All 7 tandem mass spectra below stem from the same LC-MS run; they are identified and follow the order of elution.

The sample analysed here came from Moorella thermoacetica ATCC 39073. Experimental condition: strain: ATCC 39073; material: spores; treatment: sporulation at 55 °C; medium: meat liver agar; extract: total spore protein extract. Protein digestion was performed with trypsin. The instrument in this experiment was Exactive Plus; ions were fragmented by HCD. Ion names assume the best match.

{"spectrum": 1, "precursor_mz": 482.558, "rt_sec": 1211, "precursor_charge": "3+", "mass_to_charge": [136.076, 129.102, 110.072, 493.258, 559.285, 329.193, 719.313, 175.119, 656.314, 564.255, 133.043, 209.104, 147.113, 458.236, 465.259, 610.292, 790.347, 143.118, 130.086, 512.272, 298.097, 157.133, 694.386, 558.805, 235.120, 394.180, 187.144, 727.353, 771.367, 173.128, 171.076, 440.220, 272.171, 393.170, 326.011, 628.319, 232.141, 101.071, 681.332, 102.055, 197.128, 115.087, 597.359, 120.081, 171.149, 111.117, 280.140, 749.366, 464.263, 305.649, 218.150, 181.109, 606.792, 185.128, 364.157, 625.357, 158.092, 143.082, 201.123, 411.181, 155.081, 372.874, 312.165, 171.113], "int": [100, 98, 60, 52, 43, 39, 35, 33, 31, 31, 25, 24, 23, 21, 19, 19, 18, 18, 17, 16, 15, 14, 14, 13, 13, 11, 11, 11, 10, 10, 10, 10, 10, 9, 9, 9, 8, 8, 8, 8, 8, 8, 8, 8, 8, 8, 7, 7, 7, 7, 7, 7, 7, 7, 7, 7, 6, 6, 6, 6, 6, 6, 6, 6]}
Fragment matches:
m/z 175.119: y1
m/z 272.171: y2
m/z 329.193: y3
m/z 458.236: y4
m/z 559.285: y5
m/z 719.313: y6
m/z 790.347: y7
m/z 209.104: b2
m/z 280.140: b3
m/z 394.180: b5
m/z 656.314: b7
m/z 727.353: b8
m/z 158.092: y1-17
m/z 312.165: y3-17
m/z 440.220: y4-18
m/z 181.109: a2
m/z 628.319: a7
m/z 155.081: internal GP
m/z 102.055: imm. E
m/z 110.072: imm. H
m/z 133.043: imm. C(cam)
m/z 136.076: imm. Y
Top candidate: AHAGGVYAC(+57.02)TEGPR - very strong, 99%
Share of listed intensity explained: 47%
Measured neutral mass: 1444.652 Da

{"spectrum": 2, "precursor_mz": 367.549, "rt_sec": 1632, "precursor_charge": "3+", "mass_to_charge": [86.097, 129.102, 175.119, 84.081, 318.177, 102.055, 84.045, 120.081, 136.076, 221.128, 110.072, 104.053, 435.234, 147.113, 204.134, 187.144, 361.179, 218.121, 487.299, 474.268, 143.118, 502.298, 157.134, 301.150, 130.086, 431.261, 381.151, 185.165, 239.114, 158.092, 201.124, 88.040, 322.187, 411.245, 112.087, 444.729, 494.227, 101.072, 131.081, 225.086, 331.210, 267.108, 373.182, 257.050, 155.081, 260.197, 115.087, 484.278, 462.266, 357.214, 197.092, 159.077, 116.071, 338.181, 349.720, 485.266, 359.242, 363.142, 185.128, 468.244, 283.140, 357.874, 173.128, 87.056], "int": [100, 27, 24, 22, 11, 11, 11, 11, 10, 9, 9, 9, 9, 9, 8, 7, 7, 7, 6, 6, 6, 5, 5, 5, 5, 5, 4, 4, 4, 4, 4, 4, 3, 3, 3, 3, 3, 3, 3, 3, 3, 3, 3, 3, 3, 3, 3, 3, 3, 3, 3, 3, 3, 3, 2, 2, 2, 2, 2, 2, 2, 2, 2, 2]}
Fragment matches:
m/z 147.113: y1
m/z 204.134: y2
m/z 318.177: y3
m/z 431.261: y4
m/z 502.298: y5
m/z 357.214: b3
m/z 129.102: y1-18
m/z 130.086: y1-17
m/z 301.150: y3-17
m/z 84.045: imm. E-18
m/z 84.081: imm. K-17
m/z 86.097: imm. L/I
m/z 87.056: imm. N
m/z 88.040: imm. D
m/z 102.055: imm. E
Top candidate: LKDLEAINGK - very strong, 99%
Share of listed intensity explained: 50%
Measured neutral mass: 1099.625 Da

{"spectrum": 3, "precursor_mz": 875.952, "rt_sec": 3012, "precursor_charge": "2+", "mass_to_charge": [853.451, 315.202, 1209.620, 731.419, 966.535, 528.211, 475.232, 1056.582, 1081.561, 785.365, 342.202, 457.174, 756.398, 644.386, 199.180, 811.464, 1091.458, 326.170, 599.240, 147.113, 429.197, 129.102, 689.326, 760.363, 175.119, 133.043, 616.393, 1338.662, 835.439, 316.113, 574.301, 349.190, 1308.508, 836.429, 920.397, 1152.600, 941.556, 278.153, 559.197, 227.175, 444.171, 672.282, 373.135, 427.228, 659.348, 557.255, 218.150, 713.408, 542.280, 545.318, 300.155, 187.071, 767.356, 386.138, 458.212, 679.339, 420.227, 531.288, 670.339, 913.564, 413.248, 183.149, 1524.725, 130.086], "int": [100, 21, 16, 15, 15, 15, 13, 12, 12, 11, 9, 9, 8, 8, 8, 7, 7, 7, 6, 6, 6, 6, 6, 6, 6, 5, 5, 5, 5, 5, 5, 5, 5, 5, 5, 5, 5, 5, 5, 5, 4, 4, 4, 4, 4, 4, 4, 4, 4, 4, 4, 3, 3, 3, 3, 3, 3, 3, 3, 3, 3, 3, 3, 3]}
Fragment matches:
m/z 175.119: y1
m/z 531.288: y5
m/z 659.348: y7
m/z 756.398: y8
m/z 853.451: y9
m/z 427.228: y9^2
m/z 966.535: y10
m/z 1081.561: y11
m/z 1152.600: y12
m/z 1209.620: y13
m/z 1338.662: y14
m/z 1524.725: y16
m/z 227.175: b2
m/z 342.202: b3
m/z 542.280: b5
m/z 670.339: b7
m/z 785.365: b8
m/z 835.439: y9-18
m/z 836.429: y9-17
m/z 767.356: b8-18
m/z 199.180: a2
m/z 187.071: internal DA
m/z 300.155: internal LDA
m/z 316.113: internal DAE
m/z 326.170: internal DIP
m/z 373.135: internal DAEG
m/z 429.197: internal LDAE
Top candidate: LLDAEGADIPPGAGGLER - very strong, 99%
Share of listed intensity explained: 53%
Measured neutral mass: 1749.889 Da

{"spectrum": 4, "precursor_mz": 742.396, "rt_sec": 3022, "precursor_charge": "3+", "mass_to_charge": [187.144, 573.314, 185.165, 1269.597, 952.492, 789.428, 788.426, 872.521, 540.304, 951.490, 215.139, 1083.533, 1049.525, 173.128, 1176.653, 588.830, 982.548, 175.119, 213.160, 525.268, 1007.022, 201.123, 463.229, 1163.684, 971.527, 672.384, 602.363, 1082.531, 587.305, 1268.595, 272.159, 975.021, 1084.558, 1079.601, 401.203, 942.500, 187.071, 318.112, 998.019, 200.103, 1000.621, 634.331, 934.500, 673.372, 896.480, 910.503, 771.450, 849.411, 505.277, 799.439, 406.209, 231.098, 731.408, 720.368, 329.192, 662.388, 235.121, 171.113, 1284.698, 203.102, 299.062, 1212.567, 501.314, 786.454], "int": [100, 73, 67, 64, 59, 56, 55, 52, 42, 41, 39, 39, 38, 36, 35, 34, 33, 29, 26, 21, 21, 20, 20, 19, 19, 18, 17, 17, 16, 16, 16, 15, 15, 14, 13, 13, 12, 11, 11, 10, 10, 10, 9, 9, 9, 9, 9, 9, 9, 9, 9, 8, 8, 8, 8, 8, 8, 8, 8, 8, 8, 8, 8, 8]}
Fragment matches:
m/z 175.119: y1
m/z 329.192: y3
m/z 573.314: y5
m/z 672.384: y6
m/z 771.450: y7
m/z 982.548: y9
m/z 1079.601: y10
m/z 540.304: y10^2
m/z 1176.653: y11
m/z 588.830: y11^2
m/z 201.123: b2
m/z 587.305: b5
m/z 934.500: b8
m/z 1049.525: b9
m/z 525.268: b9^2
m/z 173.128: a2
m/z 406.209: internal PPPN
m/z 463.229: internal PHLD
m/z 505.277: internal PPPNV
Top candidate: SLEKEPHLDPPPNVVPFPGR - very strong, 99%
Share of listed intensity explained: 32%
Measured neutral mass: 2224.166 Da
Further peaks fit a co-eluting peptide: TLGEMYGETAAAIR/2 at m/z 741.87, with b2 215.139, b3 272.159, b4 401.203, y5 501.314, y6 602.363, y7 731.408, y8 788.426, y9 951.490, y10 1082.531, y12 1268.595

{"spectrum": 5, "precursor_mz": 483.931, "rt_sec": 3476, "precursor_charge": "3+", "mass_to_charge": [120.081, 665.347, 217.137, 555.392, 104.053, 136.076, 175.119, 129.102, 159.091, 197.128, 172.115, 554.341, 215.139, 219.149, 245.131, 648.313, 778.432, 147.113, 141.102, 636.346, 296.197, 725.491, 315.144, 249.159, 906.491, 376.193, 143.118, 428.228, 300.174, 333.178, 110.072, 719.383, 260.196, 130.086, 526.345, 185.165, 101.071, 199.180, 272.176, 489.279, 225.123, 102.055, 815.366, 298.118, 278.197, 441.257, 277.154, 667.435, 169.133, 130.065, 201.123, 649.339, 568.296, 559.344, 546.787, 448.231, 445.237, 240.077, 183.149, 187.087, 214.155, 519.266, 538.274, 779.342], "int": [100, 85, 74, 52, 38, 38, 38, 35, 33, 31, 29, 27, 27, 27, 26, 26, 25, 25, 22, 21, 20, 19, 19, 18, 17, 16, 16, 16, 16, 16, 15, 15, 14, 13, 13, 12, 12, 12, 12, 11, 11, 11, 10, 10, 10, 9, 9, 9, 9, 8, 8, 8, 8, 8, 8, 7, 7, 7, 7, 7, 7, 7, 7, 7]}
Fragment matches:
m/z 175.119: y1
m/z 568.296: y4
m/z 665.347: y5
m/z 333.178: y5^2
m/z 778.432: y6
m/z 906.491: y7
m/z 546.787: y8^2
m/z 245.131: b2
m/z 445.237: y7-17^2
m/z 538.274: y8-17^2
m/z 217.137: a2
m/z 428.228: internal LWQ
m/z 101.071: imm. Q
m/z 104.053: imm. M
m/z 110.072: imm. H
m/z 159.091: imm. W
Top candidate: MLLWQLPQQHR - very strong, 99%
Share of listed intensity explained: 33%
Measured neutral mass: 1448.771 Da

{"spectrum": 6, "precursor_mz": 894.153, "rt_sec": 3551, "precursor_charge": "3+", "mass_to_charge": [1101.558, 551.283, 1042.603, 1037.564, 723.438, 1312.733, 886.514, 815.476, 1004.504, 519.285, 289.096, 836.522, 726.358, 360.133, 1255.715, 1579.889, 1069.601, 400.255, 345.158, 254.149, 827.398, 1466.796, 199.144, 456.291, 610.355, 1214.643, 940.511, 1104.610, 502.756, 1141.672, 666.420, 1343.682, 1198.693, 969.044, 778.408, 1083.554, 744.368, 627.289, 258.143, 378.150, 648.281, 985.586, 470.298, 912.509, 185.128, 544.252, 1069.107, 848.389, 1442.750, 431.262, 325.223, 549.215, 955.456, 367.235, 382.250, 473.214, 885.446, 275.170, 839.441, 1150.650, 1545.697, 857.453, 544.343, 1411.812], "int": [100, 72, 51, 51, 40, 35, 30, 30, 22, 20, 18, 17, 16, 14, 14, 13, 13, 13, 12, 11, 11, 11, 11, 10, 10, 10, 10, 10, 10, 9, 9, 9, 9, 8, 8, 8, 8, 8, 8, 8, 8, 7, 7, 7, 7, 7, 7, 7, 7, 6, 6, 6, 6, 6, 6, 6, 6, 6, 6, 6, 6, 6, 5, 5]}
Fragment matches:
m/z 275.170: y2
m/z 431.262: y4
m/z 544.343: y5
m/z 778.408: y7
m/z 1004.504: y9
m/z 502.756: y9^2
m/z 1101.558: y10
m/z 551.283: y10^2
m/z 1214.643: y11
m/z 1343.682: y12
m/z 1442.750: y13
m/z 969.044: y18^2
m/z 1069.107: y20^2
m/z 1104.610: y21^2
m/z 185.128: b2
m/z 345.158: b3
m/z 473.214: b4
m/z 544.252: b5
m/z 744.368: b7
m/z 857.453: b8
m/z 1466.796: b14
m/z 1579.889: b15
m/z 258.143: y2-17
m/z 940.511: y9-64
m/z 1037.564: y10-64
m/z 1083.554: y10-18
m/z 519.285: y10-64^2
m/z 627.289: b6-18
m/z 726.358: b7-18
m/z 839.441: b8-18
m/z 254.149: internal GPV
m/z 289.096: internal C(+57.02)Q
m/z 325.223: internal PVK
m/z 360.133: internal AC(+57.02)Q
m/z 367.235: internal VIGP
m/z 470.298: internal KVEI
m/z 666.420: internal PVKVEI
m/z 1069.601: y20^2+i
Top candidate: LAC(+57.02)QATVIGPVKVEIPPESM(+15.99)LGVQK - very strong, 99%
Share of listed intensity explained: 60%
Measured neutral mass: 2679.437 Da

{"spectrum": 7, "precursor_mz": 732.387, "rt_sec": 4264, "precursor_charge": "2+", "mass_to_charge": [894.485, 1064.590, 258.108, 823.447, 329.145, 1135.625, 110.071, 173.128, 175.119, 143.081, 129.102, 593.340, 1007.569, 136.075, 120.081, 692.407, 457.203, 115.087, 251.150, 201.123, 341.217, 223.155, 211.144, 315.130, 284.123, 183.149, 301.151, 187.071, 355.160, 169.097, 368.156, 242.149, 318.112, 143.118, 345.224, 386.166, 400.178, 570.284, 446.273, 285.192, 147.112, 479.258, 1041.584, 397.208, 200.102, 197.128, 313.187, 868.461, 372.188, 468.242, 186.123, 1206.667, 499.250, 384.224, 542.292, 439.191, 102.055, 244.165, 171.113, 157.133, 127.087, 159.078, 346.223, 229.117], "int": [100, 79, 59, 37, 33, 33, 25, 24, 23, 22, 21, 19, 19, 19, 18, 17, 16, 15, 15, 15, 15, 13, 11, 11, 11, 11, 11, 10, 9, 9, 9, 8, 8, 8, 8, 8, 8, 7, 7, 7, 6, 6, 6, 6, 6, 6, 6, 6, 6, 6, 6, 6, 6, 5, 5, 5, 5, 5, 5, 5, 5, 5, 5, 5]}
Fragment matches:
m/z 175.119: y1
m/z 345.224: y3
m/z 446.273: y4
m/z 593.340: y5
m/z 692.407: y6
m/z 823.447: y7
m/z 894.485: y8
m/z 1007.569: y9
m/z 1064.590: y10
m/z 1135.625: y11
m/z 1206.667: y12
m/z 143.081: b2
m/z 258.108: b3
m/z 329.145: b4
m/z 400.178: b5
m/z 457.203: b6
m/z 570.284: b7
m/z 439.191: b6-18
m/z 115.087: a2
m/z 301.151: a4
m/z 372.188: a5
m/z 542.292: a7
m/z 143.118: internal GI-28
m/z 171.113: internal GI
m/z 187.071: internal AD
m/z 200.102: internal AAG
m/z 242.149: internal AGI
m/z 313.187: internal AAGI
m/z 315.130: internal DAAG
m/z 120.081: imm. F
Top candidate: AADAAGIAMVFTGIR - very strong, 99%
Share of listed intensity explained: 65%
Measured neutral mass: 1462.759 Da